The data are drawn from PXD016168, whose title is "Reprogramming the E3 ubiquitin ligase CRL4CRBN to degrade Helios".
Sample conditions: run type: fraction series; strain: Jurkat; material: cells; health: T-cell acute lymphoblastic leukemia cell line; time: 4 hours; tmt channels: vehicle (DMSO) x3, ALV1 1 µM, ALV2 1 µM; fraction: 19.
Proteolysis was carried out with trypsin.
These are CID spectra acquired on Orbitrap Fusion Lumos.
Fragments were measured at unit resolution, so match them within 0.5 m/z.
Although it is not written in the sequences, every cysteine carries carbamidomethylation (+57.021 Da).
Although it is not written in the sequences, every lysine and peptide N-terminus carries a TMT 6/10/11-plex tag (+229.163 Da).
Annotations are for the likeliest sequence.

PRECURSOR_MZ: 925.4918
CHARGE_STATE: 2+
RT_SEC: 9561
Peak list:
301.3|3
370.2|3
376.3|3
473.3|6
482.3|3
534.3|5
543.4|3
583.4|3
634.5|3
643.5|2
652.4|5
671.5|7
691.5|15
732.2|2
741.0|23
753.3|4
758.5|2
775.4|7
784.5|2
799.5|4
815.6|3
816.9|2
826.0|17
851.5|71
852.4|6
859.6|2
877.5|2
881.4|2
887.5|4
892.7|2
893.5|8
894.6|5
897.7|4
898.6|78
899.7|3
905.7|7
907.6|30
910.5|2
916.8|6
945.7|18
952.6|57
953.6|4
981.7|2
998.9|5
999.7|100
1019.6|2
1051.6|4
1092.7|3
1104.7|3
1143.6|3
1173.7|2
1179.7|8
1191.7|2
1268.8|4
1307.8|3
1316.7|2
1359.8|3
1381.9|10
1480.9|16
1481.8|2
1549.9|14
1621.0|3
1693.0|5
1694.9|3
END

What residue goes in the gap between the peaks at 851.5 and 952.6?
The match is threonine (T): gap 101.1, residue mass 101.0.

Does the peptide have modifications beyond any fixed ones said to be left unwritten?
Modifications to report: none.

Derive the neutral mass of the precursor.
The value is 1848.969 Da, the product of (m/z − 1.00728) and 2.

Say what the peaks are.
- 370.2: y3 +STY
- 851.5: y8
- 952.6: y9 +T
- 1051.6: y10 +V
- 1179.7: y11 +Q
- 1307.8: y12 +Q
- 543.4: b3 +ELA
- 671.5: b4 +Q
- 799.5: b5 +Q
- 898.6: b6 +V
- 999.7: b7 +T
- 1268.8: b10 +PGD
- 1381.9: b11 +I
- 1480.9: b12 +V
- 981.7: b7-H2O
- 1549.9: b13-H2O
- 643.5: a4
- 916.8: p-H2O^2+
- 852.4: y8 isotope
- 899.7: b6 isotope
- 953.6: y9 isotope
- 1481.8: b12 isotope

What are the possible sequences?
{"ELAQQVTPGDIVSTY": "very high, 99%"}

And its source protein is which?
Bromodomain-containing protein 7 (BRD7, Q9NPI1), residues 595 to 609.

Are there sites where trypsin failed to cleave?
No, none.

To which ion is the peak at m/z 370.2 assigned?
That peak, m/z 370.2, is y3: the last 3 residues (STY), charge 1+.

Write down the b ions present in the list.
b3, b4, b5, b6, b7, b10, b11 and b12.